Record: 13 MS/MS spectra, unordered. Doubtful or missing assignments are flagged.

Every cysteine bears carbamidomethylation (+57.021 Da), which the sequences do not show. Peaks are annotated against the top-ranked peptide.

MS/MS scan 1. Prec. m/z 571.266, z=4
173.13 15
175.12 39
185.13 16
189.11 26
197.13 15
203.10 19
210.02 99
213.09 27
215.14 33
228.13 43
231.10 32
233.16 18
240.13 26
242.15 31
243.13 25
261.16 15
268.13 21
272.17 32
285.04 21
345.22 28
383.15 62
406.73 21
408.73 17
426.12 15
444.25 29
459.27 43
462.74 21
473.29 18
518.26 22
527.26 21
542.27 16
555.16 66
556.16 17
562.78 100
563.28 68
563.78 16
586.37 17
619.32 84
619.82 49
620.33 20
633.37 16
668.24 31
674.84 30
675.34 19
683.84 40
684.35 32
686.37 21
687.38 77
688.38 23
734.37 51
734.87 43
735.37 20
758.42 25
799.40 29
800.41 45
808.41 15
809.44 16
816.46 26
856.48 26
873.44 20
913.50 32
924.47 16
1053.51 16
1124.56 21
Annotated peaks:
| m/z | ion |
|---|---|
| 175.12 | y(1) |
| 213.09 | y(3)++ |
| 555.16 | y(8)++ |
| 619.32 | y(9)++ |
| 800.41 | y(11)++ |
| 228.13 | b(2) |
| 285.04 | b(5)++ |
| 799.40 | b(12)++ |
| 686.37 | b(11)-H3PO4++ |
Shortlist:
1. NIKLVDT[Phospho]T[Phospho]EQS[Phospho]KIFIHR, very strong, 98%
Calculated monoisotopic mass: 2281.0310 Da | Bonds covered: 8 of 16

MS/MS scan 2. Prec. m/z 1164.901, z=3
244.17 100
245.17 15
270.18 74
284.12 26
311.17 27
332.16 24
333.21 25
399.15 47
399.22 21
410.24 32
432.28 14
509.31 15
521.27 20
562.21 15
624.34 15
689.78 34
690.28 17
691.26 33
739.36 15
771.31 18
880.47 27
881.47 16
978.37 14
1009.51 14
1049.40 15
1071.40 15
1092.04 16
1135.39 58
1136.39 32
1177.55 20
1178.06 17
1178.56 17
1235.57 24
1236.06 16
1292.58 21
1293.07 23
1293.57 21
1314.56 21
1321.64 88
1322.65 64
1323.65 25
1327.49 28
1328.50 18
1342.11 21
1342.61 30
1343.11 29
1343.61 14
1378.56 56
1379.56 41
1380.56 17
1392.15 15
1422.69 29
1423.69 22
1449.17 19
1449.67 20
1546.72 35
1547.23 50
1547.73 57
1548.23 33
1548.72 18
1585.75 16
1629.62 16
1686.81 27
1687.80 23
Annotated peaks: no assignments
Shortlist: not identified

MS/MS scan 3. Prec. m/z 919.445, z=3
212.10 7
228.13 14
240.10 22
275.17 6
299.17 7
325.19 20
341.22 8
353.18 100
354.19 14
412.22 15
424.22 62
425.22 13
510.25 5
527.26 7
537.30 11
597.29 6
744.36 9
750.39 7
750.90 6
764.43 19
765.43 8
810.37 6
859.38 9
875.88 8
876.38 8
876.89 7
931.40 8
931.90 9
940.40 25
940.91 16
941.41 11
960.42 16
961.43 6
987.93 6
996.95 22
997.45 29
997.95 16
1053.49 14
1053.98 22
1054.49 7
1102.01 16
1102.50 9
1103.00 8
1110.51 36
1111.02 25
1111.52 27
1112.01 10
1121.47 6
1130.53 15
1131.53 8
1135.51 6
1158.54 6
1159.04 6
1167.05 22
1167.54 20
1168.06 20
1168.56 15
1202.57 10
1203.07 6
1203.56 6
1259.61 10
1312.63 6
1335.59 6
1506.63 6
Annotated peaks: no assignments
Shortlist: unassigned

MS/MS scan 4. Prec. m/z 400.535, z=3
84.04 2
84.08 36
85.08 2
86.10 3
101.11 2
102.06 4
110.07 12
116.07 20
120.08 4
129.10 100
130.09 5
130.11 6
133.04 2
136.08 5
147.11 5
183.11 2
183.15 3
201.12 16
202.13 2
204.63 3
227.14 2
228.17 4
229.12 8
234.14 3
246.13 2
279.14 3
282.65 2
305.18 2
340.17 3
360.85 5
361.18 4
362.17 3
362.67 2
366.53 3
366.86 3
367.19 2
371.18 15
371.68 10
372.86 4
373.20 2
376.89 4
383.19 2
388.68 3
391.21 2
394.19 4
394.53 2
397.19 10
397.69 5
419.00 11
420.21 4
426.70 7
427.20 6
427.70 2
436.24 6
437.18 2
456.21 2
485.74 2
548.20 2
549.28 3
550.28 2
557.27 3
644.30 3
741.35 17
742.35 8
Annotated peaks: no assignments
Shortlist: unidentified

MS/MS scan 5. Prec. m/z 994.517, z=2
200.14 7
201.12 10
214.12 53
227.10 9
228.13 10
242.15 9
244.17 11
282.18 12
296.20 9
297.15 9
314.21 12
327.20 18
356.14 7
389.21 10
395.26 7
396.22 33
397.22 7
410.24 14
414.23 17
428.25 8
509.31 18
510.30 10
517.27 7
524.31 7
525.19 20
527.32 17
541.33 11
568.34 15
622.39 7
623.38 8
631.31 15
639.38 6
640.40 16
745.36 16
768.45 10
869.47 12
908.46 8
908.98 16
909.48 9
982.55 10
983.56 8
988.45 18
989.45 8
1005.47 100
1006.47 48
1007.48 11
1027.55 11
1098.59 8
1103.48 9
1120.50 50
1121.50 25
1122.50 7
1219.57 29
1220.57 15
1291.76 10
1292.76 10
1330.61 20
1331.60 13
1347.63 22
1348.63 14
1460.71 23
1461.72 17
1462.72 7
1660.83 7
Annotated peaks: no assignments
Shortlist: unidentified

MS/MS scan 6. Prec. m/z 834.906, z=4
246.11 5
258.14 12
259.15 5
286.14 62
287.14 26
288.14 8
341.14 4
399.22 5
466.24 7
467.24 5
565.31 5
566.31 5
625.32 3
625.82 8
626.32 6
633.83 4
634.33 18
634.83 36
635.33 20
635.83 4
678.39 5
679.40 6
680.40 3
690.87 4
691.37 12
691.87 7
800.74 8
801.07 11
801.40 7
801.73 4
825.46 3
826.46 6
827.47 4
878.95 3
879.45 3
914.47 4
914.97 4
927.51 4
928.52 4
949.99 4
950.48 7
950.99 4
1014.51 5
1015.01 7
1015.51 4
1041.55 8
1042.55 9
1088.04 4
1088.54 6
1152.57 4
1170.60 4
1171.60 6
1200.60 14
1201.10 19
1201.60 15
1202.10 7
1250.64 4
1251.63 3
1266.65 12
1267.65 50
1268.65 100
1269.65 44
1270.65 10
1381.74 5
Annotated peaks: no assignments
Shortlist: unidentified

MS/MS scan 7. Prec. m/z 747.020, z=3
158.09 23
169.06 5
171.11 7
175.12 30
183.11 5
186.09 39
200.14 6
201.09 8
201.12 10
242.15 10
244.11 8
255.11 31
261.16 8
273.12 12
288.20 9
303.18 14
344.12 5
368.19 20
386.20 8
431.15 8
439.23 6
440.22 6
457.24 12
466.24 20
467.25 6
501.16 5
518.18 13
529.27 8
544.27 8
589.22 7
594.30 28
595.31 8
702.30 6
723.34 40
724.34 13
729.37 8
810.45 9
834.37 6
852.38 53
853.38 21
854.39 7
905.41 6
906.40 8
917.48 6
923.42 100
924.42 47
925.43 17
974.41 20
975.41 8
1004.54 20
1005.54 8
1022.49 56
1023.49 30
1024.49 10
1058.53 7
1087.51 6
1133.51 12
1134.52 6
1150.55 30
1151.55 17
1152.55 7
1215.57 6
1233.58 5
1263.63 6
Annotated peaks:
| m/z | ion |
|---|---|
| 175.12 | y(1) |
| 288.20 | y(2) |
| 1087.51 | y(9) |
| 544.27 | y(9)++ |
| 244.11 | b(2) |
| 457.24 | b(7)++ |
| 852.38 | b(14)++ |
| 158.09 | y(1)-NH3 |
| 518.18 | y(4)-NH3 |
| 1133.51 | b(9)-H2O |
| 1022.49 | a(8) |
| 1134.52 | b(9)-H2O 13C |
Shortlist:
1. [Acetyl]-NSVKM[Oxidation]KS[Phospho]HTNILPDSCIR isolated at M+1, weak, 50%
2. [Acetyl]-NSVKM[Oxidation]KSHT[Phospho]NILPDSCIR isolated at M+1, very weak, 5%

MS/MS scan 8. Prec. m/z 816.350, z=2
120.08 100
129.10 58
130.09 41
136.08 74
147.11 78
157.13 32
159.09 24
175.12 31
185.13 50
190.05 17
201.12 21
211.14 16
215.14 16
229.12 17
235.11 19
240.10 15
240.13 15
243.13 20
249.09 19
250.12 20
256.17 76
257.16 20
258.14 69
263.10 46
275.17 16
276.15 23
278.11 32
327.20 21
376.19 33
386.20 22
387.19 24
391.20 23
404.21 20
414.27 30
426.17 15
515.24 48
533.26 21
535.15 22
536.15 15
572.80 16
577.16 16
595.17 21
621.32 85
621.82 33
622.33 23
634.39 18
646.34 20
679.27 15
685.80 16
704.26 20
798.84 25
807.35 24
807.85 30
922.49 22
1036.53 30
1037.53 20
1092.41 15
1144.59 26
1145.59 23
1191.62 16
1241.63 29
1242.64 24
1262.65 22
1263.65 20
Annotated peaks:
| m/z | ion |
|---|---|
| 147.11 | y(1) |
| 275.17 | y(2) |
| 404.21 | y(3) |
| 533.26 | y(4) |
| 646.34 | y(5) |
| 129.10 | y(1)-H2O |
| 387.19 | y(3)-NH3 |
| 278.11 | b(2)-H2O |
| 515.24 | b(5)-H3PO4 |
| 595.17 | b(5)-H2O |
| 386.20 | b(4)-H3PO4 or y(3)-H2O |
Shortlist:
1. S[Phospho]KSTEDGAELEEQK isolated at M+1, moderate, 80%
2. KQVT[Phospho]S[Phospho]ELTPPEDK, very weak, 15%

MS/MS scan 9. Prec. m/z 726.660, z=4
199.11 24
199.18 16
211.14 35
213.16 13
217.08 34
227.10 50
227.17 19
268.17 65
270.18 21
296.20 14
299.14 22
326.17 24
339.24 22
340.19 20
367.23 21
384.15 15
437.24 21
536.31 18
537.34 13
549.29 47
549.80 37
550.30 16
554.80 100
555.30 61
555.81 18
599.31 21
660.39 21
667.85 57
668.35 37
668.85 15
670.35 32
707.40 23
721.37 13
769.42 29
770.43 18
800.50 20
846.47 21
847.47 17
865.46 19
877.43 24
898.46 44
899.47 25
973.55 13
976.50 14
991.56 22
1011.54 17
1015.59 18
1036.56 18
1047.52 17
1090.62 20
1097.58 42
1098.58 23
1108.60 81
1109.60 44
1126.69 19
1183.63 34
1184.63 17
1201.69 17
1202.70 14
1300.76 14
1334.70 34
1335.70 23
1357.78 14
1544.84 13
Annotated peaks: no assignments
Shortlist: none found

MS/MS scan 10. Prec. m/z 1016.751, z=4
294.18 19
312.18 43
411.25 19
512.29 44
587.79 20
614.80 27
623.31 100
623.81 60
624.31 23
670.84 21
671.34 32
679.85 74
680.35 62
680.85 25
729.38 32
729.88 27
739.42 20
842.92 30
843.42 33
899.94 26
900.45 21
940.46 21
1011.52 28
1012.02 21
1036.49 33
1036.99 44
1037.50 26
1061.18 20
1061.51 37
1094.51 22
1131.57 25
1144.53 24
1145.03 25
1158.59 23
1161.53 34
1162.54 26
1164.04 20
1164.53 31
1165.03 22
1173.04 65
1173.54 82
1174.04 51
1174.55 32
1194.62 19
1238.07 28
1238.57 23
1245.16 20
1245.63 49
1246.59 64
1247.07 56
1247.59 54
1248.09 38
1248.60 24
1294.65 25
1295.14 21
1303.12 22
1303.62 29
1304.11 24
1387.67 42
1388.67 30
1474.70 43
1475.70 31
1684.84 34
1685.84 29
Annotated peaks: no assignments
Shortlist: no confident match

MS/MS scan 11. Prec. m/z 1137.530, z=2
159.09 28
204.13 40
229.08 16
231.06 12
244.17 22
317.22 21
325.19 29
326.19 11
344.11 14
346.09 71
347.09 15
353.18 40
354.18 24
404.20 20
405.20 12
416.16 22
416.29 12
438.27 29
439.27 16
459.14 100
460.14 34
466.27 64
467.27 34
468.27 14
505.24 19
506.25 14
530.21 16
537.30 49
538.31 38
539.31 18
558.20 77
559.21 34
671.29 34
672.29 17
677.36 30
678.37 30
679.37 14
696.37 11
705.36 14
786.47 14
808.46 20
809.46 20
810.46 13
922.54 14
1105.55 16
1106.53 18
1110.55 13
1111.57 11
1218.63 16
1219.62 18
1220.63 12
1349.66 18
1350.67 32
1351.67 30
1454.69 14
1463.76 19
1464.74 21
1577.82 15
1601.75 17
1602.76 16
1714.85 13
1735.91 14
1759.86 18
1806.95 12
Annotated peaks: no assignments
Shortlist: no confident match

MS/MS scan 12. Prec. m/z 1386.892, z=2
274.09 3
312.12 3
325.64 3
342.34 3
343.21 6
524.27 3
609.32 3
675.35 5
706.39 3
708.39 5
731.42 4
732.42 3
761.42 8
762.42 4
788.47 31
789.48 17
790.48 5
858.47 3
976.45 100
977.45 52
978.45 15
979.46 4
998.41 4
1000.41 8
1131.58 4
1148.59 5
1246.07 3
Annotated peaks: no assignments
Shortlist: none found

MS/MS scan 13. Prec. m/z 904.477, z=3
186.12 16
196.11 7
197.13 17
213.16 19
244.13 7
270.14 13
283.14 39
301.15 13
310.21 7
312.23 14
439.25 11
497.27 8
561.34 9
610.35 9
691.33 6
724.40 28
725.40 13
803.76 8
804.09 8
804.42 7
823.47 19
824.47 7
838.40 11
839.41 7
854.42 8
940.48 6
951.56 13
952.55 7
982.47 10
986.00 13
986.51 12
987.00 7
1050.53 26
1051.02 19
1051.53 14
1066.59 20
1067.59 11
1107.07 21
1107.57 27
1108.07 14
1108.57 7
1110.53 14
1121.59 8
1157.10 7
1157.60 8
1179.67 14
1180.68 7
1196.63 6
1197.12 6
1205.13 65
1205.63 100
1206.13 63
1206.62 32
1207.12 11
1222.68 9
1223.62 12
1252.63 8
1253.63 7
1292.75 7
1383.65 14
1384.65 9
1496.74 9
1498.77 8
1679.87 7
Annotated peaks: no assignments
Shortlist: no reliable match

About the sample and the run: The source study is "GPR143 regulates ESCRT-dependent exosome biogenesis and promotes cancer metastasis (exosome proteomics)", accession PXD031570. The material is from Homo sapiens. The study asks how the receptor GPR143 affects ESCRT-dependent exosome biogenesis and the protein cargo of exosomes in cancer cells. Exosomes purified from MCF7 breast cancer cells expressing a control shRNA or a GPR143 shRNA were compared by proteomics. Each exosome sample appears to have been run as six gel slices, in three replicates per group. Instrument for these spectra: Q Exactive. Fragment m/z values are accurate only to about 0.5.